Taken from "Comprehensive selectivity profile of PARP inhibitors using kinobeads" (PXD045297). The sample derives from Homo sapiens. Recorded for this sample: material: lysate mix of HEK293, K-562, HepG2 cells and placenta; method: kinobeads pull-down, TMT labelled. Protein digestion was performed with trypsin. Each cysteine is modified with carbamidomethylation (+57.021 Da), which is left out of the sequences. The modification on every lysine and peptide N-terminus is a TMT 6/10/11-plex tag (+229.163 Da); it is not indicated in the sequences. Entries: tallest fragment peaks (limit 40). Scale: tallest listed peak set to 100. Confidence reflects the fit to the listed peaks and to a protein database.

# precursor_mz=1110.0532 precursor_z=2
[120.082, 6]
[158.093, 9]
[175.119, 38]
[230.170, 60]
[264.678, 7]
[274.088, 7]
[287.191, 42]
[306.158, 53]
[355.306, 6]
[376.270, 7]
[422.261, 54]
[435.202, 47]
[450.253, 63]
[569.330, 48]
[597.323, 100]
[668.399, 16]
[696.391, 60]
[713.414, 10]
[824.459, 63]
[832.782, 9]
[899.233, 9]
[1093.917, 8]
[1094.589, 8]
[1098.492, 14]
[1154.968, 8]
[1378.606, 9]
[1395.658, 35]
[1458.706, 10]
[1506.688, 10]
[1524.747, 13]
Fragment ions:
y1: 175.119
y2: 306.158
y3: 435.202
y9: 1098.492
y12: 1395.658
b1: 287.191
b2: 450.253
b3: 597.323
b4: 696.391
b5: 824.459
y1-17: 158.093
y13-17: 1506.688
a2: 422.261
a3: 569.330
a4: 668.399
Imm-F: 120.082
intact tag: 230.170
Matches:
1. GYFVQPTVFSNVTDEMR | confident, 99%
PTMs: only the fixed ones; Calculated mass: 2218.0931 Da; Mass error: -0.6 ppm; Bonds covered: 9 of 16; Protein's organism: Homo sapiens; Measured neutral mass: 2218.092 Da